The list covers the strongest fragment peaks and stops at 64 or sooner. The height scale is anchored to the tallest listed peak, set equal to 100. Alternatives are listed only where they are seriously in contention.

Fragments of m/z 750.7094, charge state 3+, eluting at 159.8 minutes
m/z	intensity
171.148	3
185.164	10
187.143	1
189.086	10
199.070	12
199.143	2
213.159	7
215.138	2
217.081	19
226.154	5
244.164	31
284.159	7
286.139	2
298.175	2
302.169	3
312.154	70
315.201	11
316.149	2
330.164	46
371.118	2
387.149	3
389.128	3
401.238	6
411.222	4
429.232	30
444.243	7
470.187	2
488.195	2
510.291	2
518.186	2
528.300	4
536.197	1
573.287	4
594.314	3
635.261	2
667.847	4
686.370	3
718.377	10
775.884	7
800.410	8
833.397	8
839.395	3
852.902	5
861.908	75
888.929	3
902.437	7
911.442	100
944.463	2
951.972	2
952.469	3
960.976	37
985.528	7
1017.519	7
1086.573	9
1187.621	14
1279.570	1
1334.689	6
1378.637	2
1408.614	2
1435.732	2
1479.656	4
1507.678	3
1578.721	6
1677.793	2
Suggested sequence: DTLVVGDDTFTTK[Carbamidomethyl]NLEEAPK [90%]
Mods: carbamidomethylation on K13 | Calculated monoisotopic mass: 2249.1063 Da | Mass error: +0.0 ppm | Matched intensity: 93% | Backbone bonds with an ion: 17 of 19 | Measured neutral mass: 2249.106 Da
Fragment ions: [(244.16, "y2 +PK"), (315.20, "y3 +A"), (444.24, "y4 +E"), (573.29, "y5 +E"), (686.37, "y6 +L"), (800.41, "y7 +N"), (985.53, "y8 +K[Carbamidomethyl]"), (1086.57, "y9 +T"), (1187.62, "y10 +T"), (594.31, "y10 2+"), (1334.69, "y11 +F"), (667.85, "y11 2+"), (1435.73, "y12 +T"), (718.38, "y12 2+"), (775.88, "y13 2+ +D"), (833.40, "y14 2+ +D"), (861.91, "y15 2+ +G"), (911.44, "y16 2+ +V"), (960.98, "y17 2+ +V"), (1017.52, "y18 2+ +L"), (217.08, "b2 +DT"), (330.16, "b3 +L"), (429.23, "b4 +V"), (528.30, "b5 +V"), (226.15, "y2-H2O"), (298.18, "y3-NH3"), (852.90, "y15-H2O 2+"), (902.44, "y16-H2O 2+"), (951.97, "y17-H2O 2+"), (952.47, "y17-NH3 2+"), (199.07, "b2-H2O"), (312.15, "b3-H2O"), (411.22, "b4-H2O"), (510.29, "b5-H2O"), (189.09, "a2"), (302.17, "a3"), (401.24, "a4"), (171.15, "VV-CO internal"), (185.16, "LV-CO internal"), (187.14, "TL-CO internal"), (199.14, "VV internal"), (213.16, "LV internal"), (215.14, "TL internal"), (387.15, "VGDD internal"), (389.13, "GDDT internal")]

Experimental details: Sample details: organism: Synechococcus; treatment: cyanophage infection. Peptides were generated by digestion with trypsin. Data were collected with HCD fragmentation on Q Exactive.